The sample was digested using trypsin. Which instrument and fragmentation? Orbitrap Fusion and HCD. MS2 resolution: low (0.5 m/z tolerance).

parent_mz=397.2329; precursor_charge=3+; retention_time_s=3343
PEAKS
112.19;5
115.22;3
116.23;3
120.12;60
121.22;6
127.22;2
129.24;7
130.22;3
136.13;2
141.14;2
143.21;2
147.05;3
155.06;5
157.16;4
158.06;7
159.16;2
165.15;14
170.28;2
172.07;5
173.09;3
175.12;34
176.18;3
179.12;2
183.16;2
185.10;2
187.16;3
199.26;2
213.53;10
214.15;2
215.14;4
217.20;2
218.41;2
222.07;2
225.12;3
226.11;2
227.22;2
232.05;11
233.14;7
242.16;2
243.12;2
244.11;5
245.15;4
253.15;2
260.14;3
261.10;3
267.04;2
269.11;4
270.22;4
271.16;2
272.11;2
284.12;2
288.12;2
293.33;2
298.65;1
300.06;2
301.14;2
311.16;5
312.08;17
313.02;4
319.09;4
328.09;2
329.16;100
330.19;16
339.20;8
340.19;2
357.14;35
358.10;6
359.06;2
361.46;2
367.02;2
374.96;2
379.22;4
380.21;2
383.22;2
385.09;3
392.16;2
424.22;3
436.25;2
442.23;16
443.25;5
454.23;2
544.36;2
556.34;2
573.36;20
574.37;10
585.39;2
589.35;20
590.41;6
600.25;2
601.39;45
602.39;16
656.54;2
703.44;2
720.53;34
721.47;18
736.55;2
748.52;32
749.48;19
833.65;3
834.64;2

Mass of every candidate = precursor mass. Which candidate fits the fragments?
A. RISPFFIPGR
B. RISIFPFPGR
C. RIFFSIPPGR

Answer: A

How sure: firm, 99%
Annotation:
120.12: immonium F
158.06: y1-17
165.15: y3^2
175.12: y1
214.15: y2-18
215.14: y2-17
232.05: y2
311.16: y3-18
312.08: y3-17
329.16: y3
339.20: b3-18
357.14: b3
358.10: b3 iso1
424.22: y4-18
436.25: b4-18
442.23: y4
443.25: y4 iso1
573.36: a5
589.35: y5
590.41: y5 iso1
601.39: b5
602.39: b5 iso1
748.52: b6
749.48: b6 iso1